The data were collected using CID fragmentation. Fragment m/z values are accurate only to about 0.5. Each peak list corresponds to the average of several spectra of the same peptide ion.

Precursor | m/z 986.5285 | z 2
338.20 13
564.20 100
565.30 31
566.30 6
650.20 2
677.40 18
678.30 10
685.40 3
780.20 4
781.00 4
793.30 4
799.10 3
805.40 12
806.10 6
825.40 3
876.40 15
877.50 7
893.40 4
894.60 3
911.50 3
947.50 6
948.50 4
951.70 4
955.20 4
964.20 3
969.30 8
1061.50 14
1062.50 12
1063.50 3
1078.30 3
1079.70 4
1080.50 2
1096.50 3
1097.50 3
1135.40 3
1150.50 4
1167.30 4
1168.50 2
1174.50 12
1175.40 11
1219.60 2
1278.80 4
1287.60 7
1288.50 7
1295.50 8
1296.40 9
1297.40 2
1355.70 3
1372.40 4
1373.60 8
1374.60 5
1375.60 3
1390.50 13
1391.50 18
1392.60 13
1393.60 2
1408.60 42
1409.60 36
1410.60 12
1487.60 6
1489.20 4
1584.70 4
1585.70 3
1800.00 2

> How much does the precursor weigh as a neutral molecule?
1971.042 Da, obtained as 2 × (m/z − 1.00728).

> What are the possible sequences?
ATTNPSLILNAAQIPEYR
Probability: 99%

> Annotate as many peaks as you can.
[(338.20, "y2 +YR"), (564.20, "y4 +PE"), (677.40, "y5 +I"), (805.40, "y6 +Q"), (876.40, "y7 +A"), (947.50, "y8 +A"), (1061.50, "y9 +N"), (1174.50, "y10 +L"), (1287.60, "y11 +I"), (1584.70, "y14 +PSL"), (1800.00, "y16 +TN"), (685.40, "b7"), (911.50, "b9 +IL"), (1096.50, "b11 +NA"), (1295.50, "b13 +AQ"), (1408.60, "b14 +I"), (780.20, "b8-H2O"), (893.40, "b9-H2O"), (1079.70, "b11-NH3"), (1150.50, "b12-NH3"), (1278.80, "b13-NH3"), (1391.50, "b14-NH3"), (565.30, "y4 isotope"), (678.30, "y5 isotope"), (877.50, "y7 isotope"), (948.50, "y8 isotope"), (1062.50, "y9 isotope"), (1080.50, "b11-NH3 isotope"), (1097.50, "b11 isotope"), (1175.40, "y10 isotope"), (1392.60, "b14-NH3 isotope"), (1409.60, "b14 isotope"), (1585.70, "y14 isotope")]

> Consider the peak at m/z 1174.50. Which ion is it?
Identity of m/z 1174.50: y10 - the last 10 residues (LNAAQIPEYR), charge 1+.

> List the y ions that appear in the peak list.
y2, y4, y5, y6, y7, y8, y9, y10, y11, y14 and y16.

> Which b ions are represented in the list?
b7, b9, b11, b13 and b14.

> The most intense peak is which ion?
m/z 564.20, ion y4, the last 4 residues (PEYR), charge 1+.